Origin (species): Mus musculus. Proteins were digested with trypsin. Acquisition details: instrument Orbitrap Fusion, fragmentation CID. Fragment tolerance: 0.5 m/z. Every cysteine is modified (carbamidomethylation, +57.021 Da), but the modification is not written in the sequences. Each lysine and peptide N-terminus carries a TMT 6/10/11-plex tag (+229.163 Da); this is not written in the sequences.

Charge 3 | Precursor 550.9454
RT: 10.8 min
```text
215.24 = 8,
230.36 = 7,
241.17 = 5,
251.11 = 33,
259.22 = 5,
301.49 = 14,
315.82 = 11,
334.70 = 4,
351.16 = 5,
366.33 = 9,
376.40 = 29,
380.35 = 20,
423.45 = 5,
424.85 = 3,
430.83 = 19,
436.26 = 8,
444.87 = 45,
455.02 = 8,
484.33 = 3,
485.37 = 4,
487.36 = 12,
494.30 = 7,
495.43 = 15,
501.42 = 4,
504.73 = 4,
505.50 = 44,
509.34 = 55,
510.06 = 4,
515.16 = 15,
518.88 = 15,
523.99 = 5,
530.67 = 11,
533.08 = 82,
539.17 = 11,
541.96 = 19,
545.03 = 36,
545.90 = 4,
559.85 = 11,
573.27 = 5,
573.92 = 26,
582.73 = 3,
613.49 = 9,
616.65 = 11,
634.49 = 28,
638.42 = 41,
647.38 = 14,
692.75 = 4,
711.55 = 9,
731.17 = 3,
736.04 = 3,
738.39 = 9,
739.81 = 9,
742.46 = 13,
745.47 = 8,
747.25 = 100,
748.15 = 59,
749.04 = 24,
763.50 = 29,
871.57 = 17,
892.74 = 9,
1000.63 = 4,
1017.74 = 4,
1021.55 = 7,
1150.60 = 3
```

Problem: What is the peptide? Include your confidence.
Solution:
  RDEEEEEEK [99%]

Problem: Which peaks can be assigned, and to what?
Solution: 376.40 (y1+), 505.50 (y2+), 634.49 (y3+), 763.50 (y4+), 892.74 (y5+), 1021.55 (y6+), 1150.60 (y7+), 501.42 (b2+), 251.11 (b2++), 315.82 (b3++), 380.35 (b4++), 444.87 (b5++), 1017.74 (b6+), 509.34 (b6++), 573.92 (b7++), 638.42 (b8++), 487.36 (y2-H2O+), 745.47 (y4-H2O+), 484.33 (b2-NH3+), 613.49 (b3-NH3+), 1000.63 (b6-NH3+), 545.03 (p-H2O+++)

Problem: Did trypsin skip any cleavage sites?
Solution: Total missed: 1 (after R1).